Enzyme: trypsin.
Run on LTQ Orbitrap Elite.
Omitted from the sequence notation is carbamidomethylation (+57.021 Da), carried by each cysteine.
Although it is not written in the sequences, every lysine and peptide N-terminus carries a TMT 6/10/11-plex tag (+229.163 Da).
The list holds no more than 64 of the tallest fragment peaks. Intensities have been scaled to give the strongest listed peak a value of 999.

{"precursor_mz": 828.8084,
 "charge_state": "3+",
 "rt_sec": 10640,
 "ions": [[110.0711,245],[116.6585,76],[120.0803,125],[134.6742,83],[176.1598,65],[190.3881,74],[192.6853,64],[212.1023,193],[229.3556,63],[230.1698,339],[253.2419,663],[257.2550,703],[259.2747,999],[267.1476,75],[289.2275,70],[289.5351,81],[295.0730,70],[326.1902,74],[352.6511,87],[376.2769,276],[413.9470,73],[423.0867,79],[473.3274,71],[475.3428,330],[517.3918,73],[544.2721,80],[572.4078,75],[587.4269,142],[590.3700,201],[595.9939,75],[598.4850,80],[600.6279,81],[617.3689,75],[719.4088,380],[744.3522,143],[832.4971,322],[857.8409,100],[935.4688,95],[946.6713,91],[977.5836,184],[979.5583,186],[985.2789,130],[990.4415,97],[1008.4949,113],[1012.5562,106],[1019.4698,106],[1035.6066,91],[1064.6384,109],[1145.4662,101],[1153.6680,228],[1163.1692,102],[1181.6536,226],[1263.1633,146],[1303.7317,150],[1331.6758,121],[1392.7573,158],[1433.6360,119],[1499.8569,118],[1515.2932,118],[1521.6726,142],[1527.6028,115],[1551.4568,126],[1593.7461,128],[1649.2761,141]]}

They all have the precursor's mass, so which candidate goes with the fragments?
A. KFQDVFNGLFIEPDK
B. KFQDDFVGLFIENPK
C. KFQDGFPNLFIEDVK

(C)
Counting the matched b and y ions gives 3 for A, 4 for B and 11 for C.

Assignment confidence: 99%
Ions assigned:
ion	m/z
y1	376.2769
y2	475.3428
y3	590.3700
y4	719.4088
y5	832.4971
y6	979.5583
y9	1303.7317
b1	587.4269
b4	977.5836
b6	1181.6536
b8	1392.7573
a6	1153.6680
immonium F	120.0803
intact tag	230.1698